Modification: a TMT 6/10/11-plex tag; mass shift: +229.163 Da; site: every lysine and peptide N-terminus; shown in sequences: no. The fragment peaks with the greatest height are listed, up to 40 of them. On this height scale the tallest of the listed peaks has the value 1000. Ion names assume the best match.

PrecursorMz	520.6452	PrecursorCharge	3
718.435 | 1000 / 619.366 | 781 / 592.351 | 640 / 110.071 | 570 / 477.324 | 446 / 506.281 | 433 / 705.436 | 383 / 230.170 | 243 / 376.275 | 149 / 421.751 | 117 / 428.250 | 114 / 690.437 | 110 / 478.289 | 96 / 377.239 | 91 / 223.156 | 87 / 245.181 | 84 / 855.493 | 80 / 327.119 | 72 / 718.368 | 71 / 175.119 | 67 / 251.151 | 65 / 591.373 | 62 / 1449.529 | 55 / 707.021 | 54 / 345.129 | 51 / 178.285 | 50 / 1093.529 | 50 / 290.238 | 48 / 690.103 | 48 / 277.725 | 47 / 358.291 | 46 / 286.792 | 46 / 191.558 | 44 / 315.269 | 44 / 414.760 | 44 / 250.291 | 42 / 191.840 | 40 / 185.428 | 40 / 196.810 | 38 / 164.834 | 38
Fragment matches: 376.275: y1 +K; 477.324: y2 +T; 592.351: y3 +D; 705.436: y4 +I; 421.751: y5^2 +H; 377.239: b1 +F; 506.281: b2 +E; 619.366: b3 +L; 718.435: b4 +V; 855.493: b5 +H; 428.250: b5^2; 478.289: a2; 591.373: a3; 690.437: a4; 223.156: int HI-CO; 251.151: int HI; 110.071: imm(H); 230.170: tag ion
Candidate sequences:
* FELVHIDTK (prob. 99%)
Elemental formula: C67[13C]8H120N14[15N]2O19
Error: +0.8 ppm
Intensity explained: 83%
Protein match: Disheveled-associated activator of morphogenesis 1 (DAAM1, A0A8I3S458)
Position in protein: 350-358
Protein's organism: Canis lupus
Order not fixed by the main ion series: none

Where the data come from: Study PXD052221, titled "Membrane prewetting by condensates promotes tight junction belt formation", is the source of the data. The sample derives from Canis lupus familiaris. Sample conditions: strain: MDCK-II. Digestion: trypsin. For these measurements the instrument was Orbitrap Fusion Lumos.